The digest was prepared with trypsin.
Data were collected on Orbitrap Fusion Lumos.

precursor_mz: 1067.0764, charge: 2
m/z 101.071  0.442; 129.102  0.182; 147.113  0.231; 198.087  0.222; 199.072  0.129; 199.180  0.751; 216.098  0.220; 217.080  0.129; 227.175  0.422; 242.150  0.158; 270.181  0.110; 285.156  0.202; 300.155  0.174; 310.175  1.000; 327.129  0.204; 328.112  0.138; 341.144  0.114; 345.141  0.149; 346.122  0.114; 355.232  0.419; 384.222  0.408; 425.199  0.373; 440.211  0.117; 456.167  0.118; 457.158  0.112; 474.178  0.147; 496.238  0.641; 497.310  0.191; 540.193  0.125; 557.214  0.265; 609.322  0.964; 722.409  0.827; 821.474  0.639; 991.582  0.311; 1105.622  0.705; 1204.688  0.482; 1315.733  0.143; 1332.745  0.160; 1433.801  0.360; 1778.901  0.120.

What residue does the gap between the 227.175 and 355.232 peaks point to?
The interval measures 128.057 and matches glutamine (Q), residue mass 128.059.

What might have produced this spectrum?
LIQSEETQVNGIVILADYK, 0.99

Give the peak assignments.
101.07 -> Imm-Q | 129.10 -> y1-H2O | 147.11 -> y1 | 198.09 -> internal QS-H2O | 199.07 -> internal SE-H2O | 199.18 -> a2 | 216.10 -> internal QS | 217.08 -> internal SE | 227.18 -> b2 | 242.15 -> internal IQ | 270.18 -> internal GIV | 285.16 -> internal NGI | 300.16 -> internal LAD | 310.18 -> y2 | 327.13 -> internal QSE-H2O | 328.11 -> internal SEE-H2O | 345.14 -> internal QSE | 346.12 -> internal SEE | 355.23 -> b3 | 384.22 -> internal VNGI | 425.20 -> y3 | 474.18 -> internal QSEE | 496.24 -> y4 | 609.32 -> y5 | 722.41 -> y6 | 821.47 -> y7 | 991.58 -> y9 | 1105.62 -> y10 | 1204.69 -> y11 | 1315.73 -> y12-NH3 | 1332.75 -> y12 | 1433.80 -> y13 | 1778.90 -> y16

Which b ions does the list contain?
b2 and b3.

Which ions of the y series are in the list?
y1, y2, y3, y4, y5, y6, y7, y9, y10, y11, y12, y13 and y16.

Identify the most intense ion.
Ion y2 is the peak at m/z 310.175: the last 2 residues (YK), charge 1+.

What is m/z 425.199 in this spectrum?
For m/z 425.199, the assignment is y3: the last 3 residues (DYK), charge 1+.